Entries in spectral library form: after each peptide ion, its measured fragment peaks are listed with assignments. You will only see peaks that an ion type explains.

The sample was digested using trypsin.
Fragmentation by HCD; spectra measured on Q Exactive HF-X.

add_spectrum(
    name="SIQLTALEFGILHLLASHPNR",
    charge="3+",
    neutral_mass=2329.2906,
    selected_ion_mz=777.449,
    mzs=[101.073,173.131,201.126,214.158,242.152,329.186,386.221,442.270,610.311,681.345,737.930,794.431,802.449,858.987,859.490,894.503,907.518,945.045,1001.575,1002.079,1044.580,1057.098,1065.608,1157.680],
    intensities=[30,100,28,11,13,65,30,17,21,22,30,23,30,27,32,43,24,62,29,46,15,14,21,19],
    ann=["immonium Q","a2","b2","int. IQ-CO","int. IQ","b3","y3","b4","y5","y6","y13++","y7","y14++","y15++","y15++ 13C","y16++","y8","y17++","y18++","y18++ 13C","y9","y19-NH3++","y19++","y10"]
)
Confidence in the match: almost certain, 99%

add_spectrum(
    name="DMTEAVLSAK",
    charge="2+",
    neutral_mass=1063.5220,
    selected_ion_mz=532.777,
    mzs=[129.104,130.088,147.115,200.142,219.083,247.078,305.189,418.271,517.346,523.771,588.380,717.424,818.473],
    intensities=[68,16,35,18,100,32,28,27,19,12,49,34,65],
    ann=["y1-H2O","y1-NH3","y1","y2-H2O","a2","b2","y3","y4","y5","p-H2O++","y6","y7","y8"]
)
Confidence in the match: almost certain, 99%

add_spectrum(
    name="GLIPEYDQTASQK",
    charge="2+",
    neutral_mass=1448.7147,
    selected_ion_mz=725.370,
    mzs=[129.104,130.088,143.120,147.115,171.115,199.111,199.183,216.100,227.106,227.178,258.148,284.201,345.182,362.209,390.171,433.247,505.199,534.295,574.773,583.778,640.319,645.335,662.356,777.384,940.449,1069.494,1148.538,1166.548],
    intensities=[29,2,9,7,16,13,6,2,26,3,12,9,19,6,5,4,6,5,5,100,4,2,7,10,26,11,2,63],
    ann=["y1-H2O","y1-NH3","a2","y1","b2","int. PE-CO","int. LI-CO","int. SQ","int. PE","int. LI","y2-NH3","b3","y3-NH3","y3","int. PEY","y4","int. PEYD","y5","y10-H2O++","y10++","y11++","y6-NH3","y6","y7","y8","y9","y10-H2O","y10"]
)
Confidence in the match: highly likely, 90%

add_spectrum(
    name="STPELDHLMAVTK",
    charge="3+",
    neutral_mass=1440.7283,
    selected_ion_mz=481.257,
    mzs=[110.073,116.072,129.104,130.088,147.115,161.094,181.100,189.090,199.110,227.106,230.153,248.164,253.096,340.192,347.234,366.183,381.679,400.231,418.272,418.563,455.220,457.749,475.251,505.285,514.292,549.313,569.808,578.813,592.280,618.335,627.340,662.399,705.367,799.458,914.487,1027.573],
    intensities=[13,100,32,23,31,84,4,60,33,44,14,53,3,7,9,8,4,10,17,71,19,8,5,4,18,37,17,27,25,6,71,19,14,15,13,13],
    ann=["immonium H","y2-NH3++","y1-H2O","y1-NH3","y1","a2","int. TP-H2O","b2","int. TP","int. PE","y2-H2O","y2","int. DH","int. PEL","y3","int. LDH","b7-H2O++","y7++","y4","y11+++","int. PELD","y8++","p-H2O+++","y9-H2O++","y9++","y5","y10-H2O++","y10++","int. PELDH","y11-H2O++","y11++","y6","int. PELDHL","y7","y8","y9"]
)
Confidence in the match: almost certain, 99%